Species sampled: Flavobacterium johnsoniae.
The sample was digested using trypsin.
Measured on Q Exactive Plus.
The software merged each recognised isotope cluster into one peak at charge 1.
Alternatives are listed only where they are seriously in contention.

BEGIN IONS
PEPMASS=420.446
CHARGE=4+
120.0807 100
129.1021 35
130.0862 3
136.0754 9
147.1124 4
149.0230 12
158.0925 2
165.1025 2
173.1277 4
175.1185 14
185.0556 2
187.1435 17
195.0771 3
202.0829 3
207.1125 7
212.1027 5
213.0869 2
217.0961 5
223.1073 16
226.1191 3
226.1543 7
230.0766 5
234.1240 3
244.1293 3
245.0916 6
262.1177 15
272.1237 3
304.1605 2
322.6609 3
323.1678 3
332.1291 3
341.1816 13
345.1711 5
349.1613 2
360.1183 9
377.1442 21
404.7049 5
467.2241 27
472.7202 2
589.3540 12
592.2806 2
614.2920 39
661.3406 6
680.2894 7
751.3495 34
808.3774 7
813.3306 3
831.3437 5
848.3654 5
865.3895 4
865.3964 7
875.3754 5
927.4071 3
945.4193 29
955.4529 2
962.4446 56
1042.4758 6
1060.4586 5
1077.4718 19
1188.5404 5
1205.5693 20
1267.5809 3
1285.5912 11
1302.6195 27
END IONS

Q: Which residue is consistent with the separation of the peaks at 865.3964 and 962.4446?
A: Gap of 97.0482 observed, consistent with residue mass 97.0528 for proline (P).

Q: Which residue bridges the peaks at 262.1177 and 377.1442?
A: A gap of 115.0265 fits aspartate (D), residue mass 115.0269.

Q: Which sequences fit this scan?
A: FNDPKDPNHFYER, probability 0.99

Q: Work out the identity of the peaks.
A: 120.08 (immonium F), 136.08 (immonium Y), 158.09 (y1-NH3), 175.12 (y1), 202.08 (ND-CO internal), 212.10 (PN internal), 213.09 (DP internal), 226.15 (PK internal), 230.08 (ND internal), 234.12 (a2), 244.13 (KD internal), 245.09 (b2-NH3), 262.12 (b2), 304.16 (y2), 341.18 (DPK internal), 349.16 (PNH internal), 360.12 (b3-NH3), 377.14 (b3), 467.22 (y3), 472.72 (y7-H2O^2), 614.29 (y4), 751.35 (y5), 848.37 (y6-NH3), 865.40 (y6), 945.42 (y7-NH3), 962.44 (y7), 1077.47 (y8), 1188.54 (y9-NH3), 1205.57 (y9), 1285.59 (y10-NH3), 1302.62 (y10)

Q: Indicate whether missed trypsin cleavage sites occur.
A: The peptide has 1, after K5.

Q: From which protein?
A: Peptidase family M28 (SAMN05444388_102191, A0A1M5IP66), residues 262 to 274; it is shared, with other genes numbering 1.